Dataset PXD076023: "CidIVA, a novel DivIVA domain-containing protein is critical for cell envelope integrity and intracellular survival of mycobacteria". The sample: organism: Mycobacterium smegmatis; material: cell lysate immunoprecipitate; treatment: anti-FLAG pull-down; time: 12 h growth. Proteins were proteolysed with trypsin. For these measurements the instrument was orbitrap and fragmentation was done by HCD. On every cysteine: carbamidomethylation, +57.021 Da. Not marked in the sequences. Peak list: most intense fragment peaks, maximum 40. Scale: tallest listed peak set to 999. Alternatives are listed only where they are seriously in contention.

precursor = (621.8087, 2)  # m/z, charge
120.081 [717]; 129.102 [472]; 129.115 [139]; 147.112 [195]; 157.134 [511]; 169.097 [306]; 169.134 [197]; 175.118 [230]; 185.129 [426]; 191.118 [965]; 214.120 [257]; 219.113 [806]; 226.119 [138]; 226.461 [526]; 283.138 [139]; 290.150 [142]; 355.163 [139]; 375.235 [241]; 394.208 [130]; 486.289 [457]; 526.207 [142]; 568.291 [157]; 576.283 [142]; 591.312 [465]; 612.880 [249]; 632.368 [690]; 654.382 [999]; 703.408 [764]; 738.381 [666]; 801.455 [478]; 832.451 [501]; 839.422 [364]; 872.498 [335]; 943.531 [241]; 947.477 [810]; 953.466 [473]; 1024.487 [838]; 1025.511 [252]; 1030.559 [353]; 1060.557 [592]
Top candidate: AFANTFSESLR - 0.99
Modifications: none
Monoisotopic mass: 1241.6041 Da
Intensity explained: 36%
Bonds covered: 7 of 10
Neutral mass: 1241.603 Da
Order not shown by the fragments: A1-F2, S7-E8, S9-L10
Matched peaks: 175.118 is y1 | 375.235 is y3 | 591.312 is y5 | 738.381 is y6 | 839.422 is y7 | 953.466 is y8 | 1024.487 is y9 | 219.113 is b2 | 290.150 is b3 | 191.118 is a2 | 120.081 is imm. F | 129.115 is imm. R